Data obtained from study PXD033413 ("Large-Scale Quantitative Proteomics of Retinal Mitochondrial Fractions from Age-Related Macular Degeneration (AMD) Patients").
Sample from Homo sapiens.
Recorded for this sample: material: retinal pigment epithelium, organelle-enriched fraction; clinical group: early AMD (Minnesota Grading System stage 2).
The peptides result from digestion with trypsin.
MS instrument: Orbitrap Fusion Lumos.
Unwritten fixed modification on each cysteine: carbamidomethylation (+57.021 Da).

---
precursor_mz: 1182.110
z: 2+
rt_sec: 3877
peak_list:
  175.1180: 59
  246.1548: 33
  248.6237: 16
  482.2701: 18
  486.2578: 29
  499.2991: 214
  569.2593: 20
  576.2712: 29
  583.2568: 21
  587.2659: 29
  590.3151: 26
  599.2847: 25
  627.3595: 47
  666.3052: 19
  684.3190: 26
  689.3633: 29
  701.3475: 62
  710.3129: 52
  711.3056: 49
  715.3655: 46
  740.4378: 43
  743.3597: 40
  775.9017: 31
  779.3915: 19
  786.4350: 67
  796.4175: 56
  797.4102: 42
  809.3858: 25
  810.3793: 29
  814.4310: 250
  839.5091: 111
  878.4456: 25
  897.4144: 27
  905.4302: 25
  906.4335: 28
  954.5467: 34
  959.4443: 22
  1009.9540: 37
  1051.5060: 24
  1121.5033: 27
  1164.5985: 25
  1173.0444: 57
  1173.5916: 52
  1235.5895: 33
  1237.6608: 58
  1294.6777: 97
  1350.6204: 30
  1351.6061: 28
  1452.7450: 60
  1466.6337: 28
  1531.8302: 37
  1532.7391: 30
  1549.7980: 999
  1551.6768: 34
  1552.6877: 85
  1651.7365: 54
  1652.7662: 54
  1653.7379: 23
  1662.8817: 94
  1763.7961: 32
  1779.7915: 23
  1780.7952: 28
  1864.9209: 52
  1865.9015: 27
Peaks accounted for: y1 +R 175.12, y4 +PVQ 499.30, y5 +Q 627.36, y6 +L 740.44, y7 +V 839.51, y8 +D 954.55, y11 +GPE 1237.66, y12 +G 1294.68, y14 +GT 1452.75, y15 +P 1549.80, y16 +L 1662.88, b4 486.26, b6 +SQ 701.35, b7 +L 814.43, b18 1864.92, y4-NH3 482.27, y13-H2O++ 689.36, b6-NH3 684.32, b7-H2O 796.42, b7-NH3 797.41, a7 786.44, parent-NH3++ 1173.59
Likeliest peptide: VKEESQLPGTGGPEDVLQPVQR
How sure: 99%
Alternative assignments: none in contention
Mods: none
Elemental formula: C101H167N29O36
Theoretical neutral mass: 2362.2129 Da
Intensity explained: 65%
Cleavages seen: 12 of 21
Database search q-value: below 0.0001
Protein match: A-kinase anchor protein 12 (AKAP12, Q02952)
Residues: 1050-1071
Protein's organism: Homo sapiens
Neutral mass: 2362.205 Da
Likely interfering peptide: DLDTHQVSDDLSETDISNEAR (2+), giving y2 246.15, y5 576.27, b6 710.31, y8 905.43, y10 1121.50, y14 1551.68